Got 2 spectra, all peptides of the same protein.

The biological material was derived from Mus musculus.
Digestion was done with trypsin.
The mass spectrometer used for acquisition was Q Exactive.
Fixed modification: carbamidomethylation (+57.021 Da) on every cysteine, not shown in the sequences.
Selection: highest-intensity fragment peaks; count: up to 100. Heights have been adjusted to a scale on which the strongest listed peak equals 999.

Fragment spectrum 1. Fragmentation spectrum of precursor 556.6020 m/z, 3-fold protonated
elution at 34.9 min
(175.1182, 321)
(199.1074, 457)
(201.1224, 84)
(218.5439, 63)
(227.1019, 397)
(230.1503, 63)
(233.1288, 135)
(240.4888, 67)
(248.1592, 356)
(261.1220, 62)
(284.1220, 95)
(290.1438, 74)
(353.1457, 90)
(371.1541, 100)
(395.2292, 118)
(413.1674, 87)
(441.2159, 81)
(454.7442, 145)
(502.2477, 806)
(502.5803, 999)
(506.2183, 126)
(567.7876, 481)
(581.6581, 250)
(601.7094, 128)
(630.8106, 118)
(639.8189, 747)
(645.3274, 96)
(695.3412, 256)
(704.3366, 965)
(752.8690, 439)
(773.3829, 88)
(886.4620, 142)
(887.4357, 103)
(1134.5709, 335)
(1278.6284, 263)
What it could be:
1. YPEGSPEEREVFTK (near certain)
Annotation: 248.16 [y2], 395.23 [y3], 454.74 [y7(2+)], 1134.57 [y9], 567.79 [y9(2+)], 1278.63 [y11], 639.82 [y11(2+)], 704.34 [y12(2+)], 752.87 [y13(2+)], 502.25 [y13(3+)], 261.12 [b2], 230.15 [y2-H2O], 630.81 [y11-H2O(2+)], 695.34 [y12-H2O(2+)], 233.13 [a2], 199.11 [internal PE-CO], 227.10 [internal PE], 284.12 [internal PEG], 371.15 [internal PEGS], 502.58 [y13(3+) M+1]

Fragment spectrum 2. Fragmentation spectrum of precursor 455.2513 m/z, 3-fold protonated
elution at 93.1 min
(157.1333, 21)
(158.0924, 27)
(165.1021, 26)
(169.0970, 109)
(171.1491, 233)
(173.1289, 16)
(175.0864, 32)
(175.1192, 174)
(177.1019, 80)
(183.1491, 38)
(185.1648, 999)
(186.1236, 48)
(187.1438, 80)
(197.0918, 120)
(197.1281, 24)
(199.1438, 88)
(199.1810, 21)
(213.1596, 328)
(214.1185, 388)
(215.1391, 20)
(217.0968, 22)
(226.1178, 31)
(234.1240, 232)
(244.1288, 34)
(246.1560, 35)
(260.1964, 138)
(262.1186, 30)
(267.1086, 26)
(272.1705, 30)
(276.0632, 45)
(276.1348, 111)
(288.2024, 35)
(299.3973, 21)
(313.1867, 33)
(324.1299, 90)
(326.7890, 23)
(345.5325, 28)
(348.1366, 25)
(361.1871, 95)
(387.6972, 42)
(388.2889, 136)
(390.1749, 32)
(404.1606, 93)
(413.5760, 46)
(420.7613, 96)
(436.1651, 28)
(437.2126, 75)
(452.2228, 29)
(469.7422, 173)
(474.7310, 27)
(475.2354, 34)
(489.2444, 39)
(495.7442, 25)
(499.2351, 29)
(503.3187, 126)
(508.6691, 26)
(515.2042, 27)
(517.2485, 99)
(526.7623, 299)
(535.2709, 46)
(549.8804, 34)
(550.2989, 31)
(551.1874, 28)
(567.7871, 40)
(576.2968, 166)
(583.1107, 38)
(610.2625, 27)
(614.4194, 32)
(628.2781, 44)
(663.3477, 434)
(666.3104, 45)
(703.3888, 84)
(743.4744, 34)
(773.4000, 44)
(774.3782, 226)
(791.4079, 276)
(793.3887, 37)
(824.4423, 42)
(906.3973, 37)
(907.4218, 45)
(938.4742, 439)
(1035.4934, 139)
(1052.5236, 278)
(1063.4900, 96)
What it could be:
1. LVVNFQCDKLK (near certain)
Annotation: 260.20 [y2], 388.29 [y3], 503.32 [y4], 663.35 [y5], 791.41 [y6], 938.47 [y7], 469.74 [y7(2+)], 1052.52 [y8], 526.76 [y8(2+)], 576.30 [y9(2+)], 213.16 [b2], 773.40 [y6-H2O], 774.38 [y6-NH3], 387.70 [y6-NH3(2+)], 1035.49 [y8-NH3], 567.79 [y9-NH3(2+)], 185.16 [a2], 171.15 [internal VV-CO], 186.12 [internal VN-CO], 199.14 [internal VV], 214.12 [internal VN], 234.12 [internal NF-CO], 244.13 [internal DK], 262.12 [internal NF], 276.06 [internal CD], 276.13 [internal FQ], 313.19 [internal VVN], 361.19 [internal VNF], 390.17 [internal NFQ], 404.16 [internal CDK], 436.17 [internal FQC], 489.24 [internal VNFQ], 551.19 [internal FQCD]

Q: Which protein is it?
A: Protein-glutamine gamma-glutamyltransferase 2 (Tgm2, P21981).

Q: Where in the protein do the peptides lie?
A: YPEGSPEEREVFTK (445-458), LVVNFQCDKLK (663-673).

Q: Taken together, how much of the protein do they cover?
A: The protein has 686 residues and they cover 25 of them (4%).